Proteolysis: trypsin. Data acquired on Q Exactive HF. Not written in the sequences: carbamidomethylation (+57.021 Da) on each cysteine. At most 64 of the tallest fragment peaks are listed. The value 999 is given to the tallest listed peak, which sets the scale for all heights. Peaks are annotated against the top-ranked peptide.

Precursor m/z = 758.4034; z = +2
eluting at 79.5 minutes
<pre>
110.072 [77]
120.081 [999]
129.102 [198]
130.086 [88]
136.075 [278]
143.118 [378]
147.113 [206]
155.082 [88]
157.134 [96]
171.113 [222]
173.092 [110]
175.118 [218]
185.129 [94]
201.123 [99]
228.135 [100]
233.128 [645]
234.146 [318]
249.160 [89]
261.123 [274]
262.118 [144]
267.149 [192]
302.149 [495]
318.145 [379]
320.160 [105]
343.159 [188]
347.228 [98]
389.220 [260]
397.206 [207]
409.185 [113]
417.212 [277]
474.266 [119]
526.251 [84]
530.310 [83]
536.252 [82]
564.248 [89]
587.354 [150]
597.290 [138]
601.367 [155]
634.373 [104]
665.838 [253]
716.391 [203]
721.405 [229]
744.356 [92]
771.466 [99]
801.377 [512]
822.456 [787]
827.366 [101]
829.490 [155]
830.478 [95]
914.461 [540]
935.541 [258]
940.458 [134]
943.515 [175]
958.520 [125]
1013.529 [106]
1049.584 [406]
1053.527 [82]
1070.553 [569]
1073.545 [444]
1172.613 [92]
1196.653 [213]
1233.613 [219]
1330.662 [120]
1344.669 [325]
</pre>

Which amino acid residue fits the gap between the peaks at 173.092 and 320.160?
The peaks are 147.068 apart, matching phenylalanine (F) with residue mass 147.068.

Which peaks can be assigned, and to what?
- 147.113: y1
- 234.146: y2
- 347.228: y3
- 634.373: y6
- 721.405: y7
- 822.456: y8
- 935.541: y9
- 1049.584: y10
- 1196.653: y11
- 173.092: b2
- 320.160: b3
- 129.102: y1-H2O
- 130.086: y1-NH3
- 155.082: b2-H2O
- 302.149: b3-H2O
- 564.248: b5-NH3
- 409.185: int(FFN)
- 120.081: imm F

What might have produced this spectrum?
ATFFNITSSSLISK
Match confidence: 0.99
Alternatives: n/a

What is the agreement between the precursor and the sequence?
The expected m/z is 758.4063, making the error -3.8 ppm.

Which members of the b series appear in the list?
b2 and b3.

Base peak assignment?
The ion observed at m/z 120.081 is imm F. It represents the immonium ion of phenylalanine.

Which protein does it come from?
AAA+ ATPase domain-containing protein (A0A7M7G1Z9), residues 270 to 283; the same sequence is also encoded elsewhere (other genes: 1).